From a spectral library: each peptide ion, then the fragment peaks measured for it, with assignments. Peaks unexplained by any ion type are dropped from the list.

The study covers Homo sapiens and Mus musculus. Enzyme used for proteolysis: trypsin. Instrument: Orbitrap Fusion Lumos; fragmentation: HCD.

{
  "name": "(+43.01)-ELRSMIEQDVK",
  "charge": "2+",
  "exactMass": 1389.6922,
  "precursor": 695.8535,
  "x": [147.113,173.056,228.171,240.098,243.135,244.093,246.181,258.109,355.125,361.209,373.136,442.241,489.267,573.268,609.829,618.309,660.314,686.848,687.342,731.393,745.403,773.397,862.434,902.439,949.463,1030.499,1088.536,1128.498,1145.524,1244.593],
  "y": [244,34,41,21,19,46,466,20,47,47,38,39,50,27,337,54,77,47,203,33,29,248,24,251,48,87,21,100,999,221],
  "assignment": ["y1","b1","y2-H2O","internal EQ-H2O","internal IE","internal QD","y2","internal EQ","internal EQD-H2O","y3","internal EQD","b3","y4","b9^2","y10^2","y5","b5","parent-H2O^2","parent-NH3^2","y6","a6","b6","y7","b7","y8","b8","y9-NH3","b9-NH3","b9","b10"]
}
Match confidence: 0.85

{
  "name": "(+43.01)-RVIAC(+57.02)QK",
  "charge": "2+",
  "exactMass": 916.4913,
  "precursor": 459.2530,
  "x": [147.113,200.114,257.161,258.145,275.172,299.183,322.172,384.272,395.240,412.266,435.202,450.740,455.309,466.277,483.304,506.239,615.339,619.321,626.307,643.334,718.391,743.398,754.366,771.394],
  "y": [410,112,142,249,104,61,66,80,89,319,105,999,142,170,721,196,205,101,128,730,100,272,135,469],
  "assignment": ["y1","b1","y2-H2O","y2-NH3","y2","b2","b5^2","a3","b3-NH3","b3","y3","parent-NH3^2","a4","b4-NH3","b4","y4","a5","y5","b5-NH3","b5","y6","a6","b6-NH3","b6"]
}
Match confidence: 0.90

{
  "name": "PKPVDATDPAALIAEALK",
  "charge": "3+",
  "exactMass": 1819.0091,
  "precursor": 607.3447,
  "x": [147.113,226.155,260.197,331.234,412.711,460.276,461.238,496.756,498.808,531.314,532.274,599.267,644.397,757.482,806.405,824.415,828.518,899.555,992.505,996.608,1063.541,1176.625],
  "y": [455,269,160,134,343,137,151,146,650,690,130,262,999,746,150,705,908,329,212,500,476,187],
  "assignment": ["y1","b2","y2","y3","b8^2","y4","b9^2","b10^2","y10^2","y5","b11^2","internal PVDATD","y6","y7","b8-H2O","b8","y8","y9","b10","y10","b11","b12"]
}
Match confidence: 0.99